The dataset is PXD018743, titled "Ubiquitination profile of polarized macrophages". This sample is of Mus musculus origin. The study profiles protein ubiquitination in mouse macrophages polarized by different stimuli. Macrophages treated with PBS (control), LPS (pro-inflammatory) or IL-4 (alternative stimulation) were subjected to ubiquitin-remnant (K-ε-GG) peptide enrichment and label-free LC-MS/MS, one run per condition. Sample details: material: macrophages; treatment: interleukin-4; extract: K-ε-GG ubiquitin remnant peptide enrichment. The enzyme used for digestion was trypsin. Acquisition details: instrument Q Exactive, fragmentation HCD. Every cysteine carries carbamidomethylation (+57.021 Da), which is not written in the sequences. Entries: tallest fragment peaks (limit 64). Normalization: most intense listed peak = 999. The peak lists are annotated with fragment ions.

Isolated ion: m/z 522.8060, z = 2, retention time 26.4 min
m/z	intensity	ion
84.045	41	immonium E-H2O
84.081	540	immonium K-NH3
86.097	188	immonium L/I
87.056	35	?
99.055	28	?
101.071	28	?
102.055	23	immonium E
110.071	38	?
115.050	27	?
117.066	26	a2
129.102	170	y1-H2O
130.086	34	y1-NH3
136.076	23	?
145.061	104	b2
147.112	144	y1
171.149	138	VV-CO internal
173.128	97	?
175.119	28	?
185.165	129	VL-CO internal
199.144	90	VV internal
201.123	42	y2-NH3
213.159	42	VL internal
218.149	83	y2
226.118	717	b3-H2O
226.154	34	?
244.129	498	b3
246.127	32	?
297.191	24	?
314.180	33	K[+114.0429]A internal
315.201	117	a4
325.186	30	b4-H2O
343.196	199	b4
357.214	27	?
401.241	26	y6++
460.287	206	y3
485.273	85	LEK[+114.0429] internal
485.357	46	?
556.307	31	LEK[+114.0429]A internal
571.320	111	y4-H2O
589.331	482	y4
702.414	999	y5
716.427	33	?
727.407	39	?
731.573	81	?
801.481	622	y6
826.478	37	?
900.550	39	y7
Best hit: GSVVLEK[+114.0429]AK
Conf.: confident
Formula: C45H81N13O15 | Intensity explained: 90% | Bond coverage: 7 of 8 | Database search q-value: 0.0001 | Source protein: Dedicator of cytokinesis protein 11 (Dock11, A2AF47) | Species: Mus musculus | Neutral mass: 1043.597 Da